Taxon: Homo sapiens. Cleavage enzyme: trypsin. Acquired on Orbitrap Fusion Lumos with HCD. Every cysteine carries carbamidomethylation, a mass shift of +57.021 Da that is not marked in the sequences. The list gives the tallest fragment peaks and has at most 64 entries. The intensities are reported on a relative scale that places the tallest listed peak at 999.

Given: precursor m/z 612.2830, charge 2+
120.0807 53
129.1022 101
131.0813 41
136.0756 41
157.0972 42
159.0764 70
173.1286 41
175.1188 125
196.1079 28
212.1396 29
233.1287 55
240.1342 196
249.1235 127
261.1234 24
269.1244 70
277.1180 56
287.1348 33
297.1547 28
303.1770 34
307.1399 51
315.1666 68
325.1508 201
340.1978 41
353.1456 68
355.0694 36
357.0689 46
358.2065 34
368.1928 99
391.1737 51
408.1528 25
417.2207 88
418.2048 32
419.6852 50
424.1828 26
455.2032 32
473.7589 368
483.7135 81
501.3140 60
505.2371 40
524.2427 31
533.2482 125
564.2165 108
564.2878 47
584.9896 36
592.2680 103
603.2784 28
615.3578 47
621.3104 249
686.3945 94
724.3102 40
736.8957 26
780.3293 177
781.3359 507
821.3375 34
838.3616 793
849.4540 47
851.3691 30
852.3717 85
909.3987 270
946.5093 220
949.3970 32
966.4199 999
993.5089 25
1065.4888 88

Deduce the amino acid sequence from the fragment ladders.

The precursor sits at m/z 612.2830 with charge 2+, so the neutral mass is 1222.551 Da.

Here is the y series, read from the C-terminus and starting from water plus a proton (19.018):
y1 175.1188: +156.1010 = R
y2 303.1770: +128.0582 = Q
y3 417.2207: +114.0437 = N
y4 564.2878: +147.0671 = F
y5 621.3104: +57.0226 = G
y6 781.3359: +160.0255 = C(+57.02)
y7 838.3616: +57.0257 = G
y8 909.3987: +71.0371 = A
y9 966.4199: +57.0212 = G
y10 1065.4888: +99.0689 = V
Beyond the last y ion, up to the whole peptide (MH+): 158.07 = a gap that could be A + S, or G + T

b ions read from the N-terminal end; the starting point is a proton (1.007):
b2 159.0764: +158.0691 = a gap that could be A + S, or G + T
b(n) 315.1666: +156.0902 = a gap that could be R, or G + V

Combined: <158.0691>VGAGCGFNQR. These steps give only the mass of each gap.

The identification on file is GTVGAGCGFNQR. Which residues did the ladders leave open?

- GT: calculated 158.069, observed 158.0691
The peptide's calculated mass is 1222.551 Da.

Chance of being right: 99%
Peak labels: y1 +R (175.1188) | y2 +Q (303.1770) | y3 +N (417.2207) | y4 +F (564.2878) | y5 +G (621.3104) | y6 +C (781.3359) | y6^2+ (391.1737) | y7 +G (838.3616) | y7^2+ (419.6852) | y8 +A (909.3987) | y8^2+ (455.2032) | y9 +G (966.4199) | y9^2+ (483.7135) | y10 +V (1065.4888) | y10^2+ (533.2482) | b2 +GT (159.0764) | b4 +VG (315.1666) | y7-NH3 (821.3375) | y9-NH3 (949.3970) | b3-H2O (240.1342) | b4-H2O (297.1547) | b5-H2O (368.1928) | a2 (131.0813) | precursor-H2O^2+ (603.2784) | int(VG-CO) (129.1022) | int(VG) (157.0972) | imm. F (120.0807)